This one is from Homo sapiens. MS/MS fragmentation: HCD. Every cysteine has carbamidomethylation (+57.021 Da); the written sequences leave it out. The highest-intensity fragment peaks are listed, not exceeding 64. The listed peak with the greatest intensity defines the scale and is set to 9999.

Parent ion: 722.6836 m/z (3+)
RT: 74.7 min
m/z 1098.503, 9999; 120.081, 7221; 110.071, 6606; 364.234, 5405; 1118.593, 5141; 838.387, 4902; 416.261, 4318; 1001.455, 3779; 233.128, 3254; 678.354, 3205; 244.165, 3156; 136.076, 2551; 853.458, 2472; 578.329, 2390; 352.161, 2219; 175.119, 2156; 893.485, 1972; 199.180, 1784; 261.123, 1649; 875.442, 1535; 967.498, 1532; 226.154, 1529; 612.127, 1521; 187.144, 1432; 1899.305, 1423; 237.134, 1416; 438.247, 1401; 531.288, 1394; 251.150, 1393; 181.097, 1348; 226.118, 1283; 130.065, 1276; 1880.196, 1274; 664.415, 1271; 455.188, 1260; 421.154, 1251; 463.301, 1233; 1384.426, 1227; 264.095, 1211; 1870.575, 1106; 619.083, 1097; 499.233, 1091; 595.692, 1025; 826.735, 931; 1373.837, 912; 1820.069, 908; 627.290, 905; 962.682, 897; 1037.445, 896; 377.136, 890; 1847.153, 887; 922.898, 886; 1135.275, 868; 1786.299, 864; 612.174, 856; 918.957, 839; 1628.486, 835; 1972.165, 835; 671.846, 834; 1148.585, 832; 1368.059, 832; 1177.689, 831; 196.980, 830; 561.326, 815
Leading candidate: LLHVDFQNTPYCFDQLR
Conf.: almost certain, 99%
Other contenders: none
Modified residues: only the fixed ones
Mass error: -3.4 ppm
Observed mass: 2165.029 Da
Order not shown by the fragments: L1-H3, F6-Q7, Q15-L16
Peak identities: {"175.119": "y1", "416.261": "y3", "531.288": "y4", "678.354": "y5", "838.387": "y6", "1001.455": "y7", "1098.503": "y8", "364.234": "b3", "463.301": "b4", "578.329": "b5", "853.458": "b7", "967.498": "b8", "199.180": "a2", "233.128": "internal PY-CO", "237.134": "internal HV", "251.150": "internal LH", "261.123": "internal PY", "352.161": "internal HVD", "421.154": "internal PYC", "499.233": "internal HVDF", "110.071": "imm H", "120.081": "imm F", "136.076": "imm Y"}